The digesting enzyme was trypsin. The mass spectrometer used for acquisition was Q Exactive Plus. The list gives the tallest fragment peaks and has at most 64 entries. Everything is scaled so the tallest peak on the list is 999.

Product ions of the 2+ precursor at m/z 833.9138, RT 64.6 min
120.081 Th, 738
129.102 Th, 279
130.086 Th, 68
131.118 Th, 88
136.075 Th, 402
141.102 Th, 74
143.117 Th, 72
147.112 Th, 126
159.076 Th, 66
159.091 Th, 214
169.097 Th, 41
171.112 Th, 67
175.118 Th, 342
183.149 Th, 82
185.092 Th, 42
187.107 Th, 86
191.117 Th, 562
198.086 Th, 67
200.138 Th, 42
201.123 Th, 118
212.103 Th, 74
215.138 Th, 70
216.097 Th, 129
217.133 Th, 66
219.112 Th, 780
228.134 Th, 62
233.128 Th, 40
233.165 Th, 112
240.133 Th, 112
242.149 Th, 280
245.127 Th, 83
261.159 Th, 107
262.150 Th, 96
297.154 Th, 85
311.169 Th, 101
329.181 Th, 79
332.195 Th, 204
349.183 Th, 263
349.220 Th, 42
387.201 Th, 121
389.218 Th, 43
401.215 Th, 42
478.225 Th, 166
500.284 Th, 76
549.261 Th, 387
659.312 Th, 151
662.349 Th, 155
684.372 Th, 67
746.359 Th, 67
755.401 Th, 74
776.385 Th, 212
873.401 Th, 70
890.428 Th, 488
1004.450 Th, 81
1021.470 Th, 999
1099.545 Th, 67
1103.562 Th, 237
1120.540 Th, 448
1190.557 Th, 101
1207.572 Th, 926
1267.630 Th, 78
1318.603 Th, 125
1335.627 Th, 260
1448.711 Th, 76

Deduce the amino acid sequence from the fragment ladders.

The precursor sits at m/z 833.9138 with charge 2+, so the neutral mass is 1665.813 Da.

y series, C-terminal residue first, counted from water plus a proton (19.018):
y1 175.118: +156.100 = R
y2 262.150: +87.032 = S
y3 349.183: +87.033 = S
y4 478.225: +129.042 = E
y5 549.261: +71.036 = A
y6 662.349: +113.088 = L/I
y7 776.385: +114.036 = N
y8 890.428: +114.043 = N
y9 1021.470: +131.042 = M
y10 1120.540: +99.070 = V
y11 1207.572: +87.032 = S
y12 1335.627: +128.055 = Q
y13 1448.711: +113.084 = L/I
From the end of the y ladder to the whole peptide (MH+): 218.11 = a gap consistent with A + F

b ions: N-terminus first, starting mass one proton (1.007):
b2 219.112: +218.105 = a gap consistent with A + F
b3 332.195: +113.083 = L/I

Combined: [gap 218.105]LQSVMNNLAESSR. These steps give only the mass of each gap. L = Leu or Ile.

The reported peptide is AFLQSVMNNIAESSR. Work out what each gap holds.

The gap of 218.105 is AF, calculated 218.106.
The whole peptide comes to 1665.814 Da, against 1665.813 measured.

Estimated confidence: firm, 99%
Assignments: 175.12: y1 +R | 262.15: y2 +S | 349.18: y3 +S | 478.23: y4 +E | 549.26: y5 +A | 662.35: y6 +I | 776.39: y7 +N | 890.43: y8 +N | 1021.47: y9 +M | 1120.54: y10 +V | 1207.57: y11 +S | 1335.63: y12 +Q | 1448.71: y13 +L | 219.11: b2 +AF | 332.20: b3 +L | 873.40: y8-NH3 | 1004.45: y9-NH3 | 1318.60: y12-NH3 | 659.31: y12-H2O^2+ | 191.12: a2 | 169.10: int. SV-H2O | 187.11: int. SV | 198.09: int. QS-H2O | 200.14: int. NI-CO | 216.10: int. QS | 228.13: int. NI | 233.17: int. FL-CO | 242.15: int. LQ | 261.16: int. FL | 311.17: int. LQS-H2O | 329.18: int. LQS | 389.22: int. FLQ | 120.08: imm. F